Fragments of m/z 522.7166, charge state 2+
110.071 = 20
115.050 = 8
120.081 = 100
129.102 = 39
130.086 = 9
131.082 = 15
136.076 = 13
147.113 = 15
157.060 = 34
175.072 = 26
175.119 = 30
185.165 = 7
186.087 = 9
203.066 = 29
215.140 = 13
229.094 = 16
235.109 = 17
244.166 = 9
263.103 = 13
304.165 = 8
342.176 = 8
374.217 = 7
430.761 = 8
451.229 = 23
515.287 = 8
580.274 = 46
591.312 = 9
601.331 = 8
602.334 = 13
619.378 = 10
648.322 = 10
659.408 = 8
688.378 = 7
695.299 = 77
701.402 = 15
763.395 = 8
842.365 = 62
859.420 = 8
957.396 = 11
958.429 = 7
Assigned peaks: [(175.12, "y1"), (304.17, "y2"), (451.23, "y3"), (580.27, "y4"), (695.30, "y5"), (842.37, "y6"), (957.40, "y7"), (203.07, "b2"), (175.07, "a2"), (235.11, "internal DF-CO"), (263.10, "internal DF"), (120.08, "immonium F")]
First choice: SDFDEFER
How sure: secure, 99%
Next best: none close
Formula: C45H61N11O18; Precursor error: -0.9 ppm; Cleavages seen: 7 of 7; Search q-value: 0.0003; Source protein: Splicing factor U2AF 65 kDa subunit (U2AF2, P26368); Species: Homo sapiens; Measured neutral mass: 1043.419 Da; Residues the ladder does not order: none

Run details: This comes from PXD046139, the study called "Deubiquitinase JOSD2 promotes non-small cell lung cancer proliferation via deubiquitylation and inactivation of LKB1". This sample is of Homo sapiens origin. Sample conditions: material: cell lysate affinity pull-down. Proteins were proteolysed with trypsin. Instrument: Q Exactive Plus (fragmentation by HCD).